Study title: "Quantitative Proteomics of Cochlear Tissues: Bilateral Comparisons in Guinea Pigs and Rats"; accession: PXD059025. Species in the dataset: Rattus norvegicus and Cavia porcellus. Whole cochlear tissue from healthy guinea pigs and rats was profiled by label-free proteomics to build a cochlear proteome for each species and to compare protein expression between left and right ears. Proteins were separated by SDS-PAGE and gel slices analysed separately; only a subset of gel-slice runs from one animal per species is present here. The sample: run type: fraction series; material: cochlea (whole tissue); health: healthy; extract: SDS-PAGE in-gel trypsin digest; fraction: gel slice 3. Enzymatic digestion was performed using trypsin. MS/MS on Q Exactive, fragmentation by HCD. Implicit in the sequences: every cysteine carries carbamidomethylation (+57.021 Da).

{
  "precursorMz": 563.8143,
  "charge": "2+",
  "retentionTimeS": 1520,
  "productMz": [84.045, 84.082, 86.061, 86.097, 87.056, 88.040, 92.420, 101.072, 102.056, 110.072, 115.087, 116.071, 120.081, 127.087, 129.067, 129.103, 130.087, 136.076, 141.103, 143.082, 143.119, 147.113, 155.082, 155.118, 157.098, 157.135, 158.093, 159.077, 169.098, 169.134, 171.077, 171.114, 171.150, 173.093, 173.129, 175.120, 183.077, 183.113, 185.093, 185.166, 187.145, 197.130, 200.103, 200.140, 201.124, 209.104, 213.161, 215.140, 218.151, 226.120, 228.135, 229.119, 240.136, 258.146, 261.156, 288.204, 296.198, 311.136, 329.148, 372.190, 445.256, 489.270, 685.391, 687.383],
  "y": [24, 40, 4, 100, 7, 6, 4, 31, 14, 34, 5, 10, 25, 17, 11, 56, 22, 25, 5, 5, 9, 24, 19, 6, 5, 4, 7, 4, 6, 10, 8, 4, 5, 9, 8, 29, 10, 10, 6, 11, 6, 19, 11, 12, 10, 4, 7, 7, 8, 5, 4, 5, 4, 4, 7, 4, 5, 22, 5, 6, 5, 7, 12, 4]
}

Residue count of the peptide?
A total of 10 residues.

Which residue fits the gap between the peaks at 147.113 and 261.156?
Subtraction gives 114.043, which matches the residue mass of asparagine (N) (114.043).

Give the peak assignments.
147.113 y1 | 261.156 y2 | 489.270 y4 | 685.391 y6 | 329.148 b3 | 129.103 y1-H2O | 130.087 y1-NH3 | 372.190 y3-H2O | 183.077 b2-H2O | 311.136 b3-H2O | 102.056 a1 | 173.093 a2 | 296.198 internal-PVV | 84.045 imm. E-H2O | 84.082 imm. K-NH3 | 86.097 imm. L/I | 87.056 imm. N | 101.072 imm. Q

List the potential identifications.
EAQLPVVENK
Estimated confidence: near certain

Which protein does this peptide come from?
Plasminogen (PLG, H0VJK2, Cavia porcellus), residues 718 to 727.

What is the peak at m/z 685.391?
That's y6 at m/z 685.391, in other words the last 6 residues (PVVENK), charge 1+.